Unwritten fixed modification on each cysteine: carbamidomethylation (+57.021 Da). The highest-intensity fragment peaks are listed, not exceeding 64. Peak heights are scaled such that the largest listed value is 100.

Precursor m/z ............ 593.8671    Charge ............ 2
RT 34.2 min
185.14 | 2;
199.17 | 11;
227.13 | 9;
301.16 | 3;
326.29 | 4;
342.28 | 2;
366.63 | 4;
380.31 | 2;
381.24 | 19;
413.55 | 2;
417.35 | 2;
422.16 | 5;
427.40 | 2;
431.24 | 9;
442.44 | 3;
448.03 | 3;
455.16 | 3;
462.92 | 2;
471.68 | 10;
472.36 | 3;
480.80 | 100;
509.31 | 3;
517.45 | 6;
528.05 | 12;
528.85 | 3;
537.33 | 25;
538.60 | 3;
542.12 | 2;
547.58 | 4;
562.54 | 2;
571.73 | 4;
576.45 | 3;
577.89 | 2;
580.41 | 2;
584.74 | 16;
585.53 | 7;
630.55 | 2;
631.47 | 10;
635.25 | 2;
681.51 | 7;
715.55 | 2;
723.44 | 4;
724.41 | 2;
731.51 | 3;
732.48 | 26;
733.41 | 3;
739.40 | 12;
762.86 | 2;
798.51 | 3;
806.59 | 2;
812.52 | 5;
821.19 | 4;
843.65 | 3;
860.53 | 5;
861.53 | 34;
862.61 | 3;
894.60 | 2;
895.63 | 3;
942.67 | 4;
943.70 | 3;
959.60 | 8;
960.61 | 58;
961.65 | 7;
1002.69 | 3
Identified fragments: 185.14 is y1+ +R(+10.01), 381.24 is y3+ +PV, 517.45 is y4+ +K(+8.01), 631.47 is y5+ +N, 732.48 is y6+ +T, 861.53 is y7+ +E, 431.24 is y7++, 960.61 is y8+ +V, 480.80 is y8++, 537.33 is y9++ +I, 227.13 is b2+ +II, 326.29 is b3+ +V, 806.59 is b7+, 1002.69 is b9+ +PV, 715.55 is y6-NH3+, 942.67 is y8-H2O+, 199.17 is a2+, 427.40 is a4+, 584.74 is precursor-H2O++, 733.41 is y6+ 13C, 862.61 is y7+ 13C, 943.70 is y8-H2O+ 13C, 961.65 is y8+ 13C
Best match: IIVETNK(+8.01)PVR(+10.01) [85%] / LLVETNK(+8.01)PVR(+10.01) [15%]
Formula: C40[13C]12H93N9[15N]6O15
Monoisotopic mass: 1185.7200 Da
Mass error: -0.3 ppm
Intensity explained: 69%
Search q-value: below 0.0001
Protein match: Ribitol-5-phosphate cytidylyltransferase 1 (tarI1, Q99WW8)
Observed mass: 1185.720 Da
Residues whose order the peaks leave open: P8-V9

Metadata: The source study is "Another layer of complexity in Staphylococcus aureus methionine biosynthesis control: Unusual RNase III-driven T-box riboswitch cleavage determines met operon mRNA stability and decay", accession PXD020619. The material is from Staphylococcus aureus subsp. aureus str. Newman. The proteins were cleaved with trypsin. The experiment used CID for fragmentation. Fragment m/z values are accurate only to about 0.5.